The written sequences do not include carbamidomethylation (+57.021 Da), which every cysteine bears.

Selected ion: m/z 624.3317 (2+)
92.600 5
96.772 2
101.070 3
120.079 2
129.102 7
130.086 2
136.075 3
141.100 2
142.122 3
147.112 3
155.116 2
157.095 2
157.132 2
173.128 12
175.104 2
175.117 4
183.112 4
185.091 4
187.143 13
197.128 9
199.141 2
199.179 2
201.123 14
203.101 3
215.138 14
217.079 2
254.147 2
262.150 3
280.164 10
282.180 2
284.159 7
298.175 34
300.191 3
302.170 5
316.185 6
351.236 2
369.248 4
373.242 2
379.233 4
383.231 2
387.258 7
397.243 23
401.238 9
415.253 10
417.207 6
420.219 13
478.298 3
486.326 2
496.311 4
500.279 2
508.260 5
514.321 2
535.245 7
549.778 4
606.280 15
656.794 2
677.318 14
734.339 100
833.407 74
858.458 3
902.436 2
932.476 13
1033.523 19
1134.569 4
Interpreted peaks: 129.102 internal VG-CO, 157.095 internal VG, 173.128 internal TV-CO, 175.117 y(1), 183.112 internal TV-H2O, 185.091 internal TT-H2O, 187.143 a(2), 197.128 b(2)-H2O, 199.141 internal VV, 201.123 internal TV, 203.101 internal TT, 215.138 b(2), 262.150 y(2), 282.180 internal TVV-H2O, 284.159 internal TTV-H2O, 298.175 b(3)-H2O, 300.191 internal TVV, 302.170 internal TTV, 316.185 b(3), 387.258 a(4), 397.243 b(4)-H2O, 401.238 internal TTVV, 415.253 b(4), 417.207 y(9)++, 420.219 y(4), 486.326 a(5), 496.311 b(5)-H2O, 508.260 y(11)-H2O++, 514.321 b(5), 535.245 y(5), 606.280 y(6), 677.318 y(7), 734.339 y(8), 833.407 y(9), 932.476 y(10), 1033.523 y(11), 1134.569 y(12)
Best hit: ITTVVGAADSASR, high
Modifications: none; Elemental formula: C51H90N16O20; Calculated monoisotopic mass: 1246.6517 Da; Bonds covered: 11 of 12; Observed mass: 1246.649 Da; Residues the ladder does not order: S10-A11

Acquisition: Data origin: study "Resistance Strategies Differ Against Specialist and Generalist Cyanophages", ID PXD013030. Sample details: organism: Synechococcus; treatment: cyanophage infection. Digestion was done with trypsin. Acquired on Q Exactive with HCD.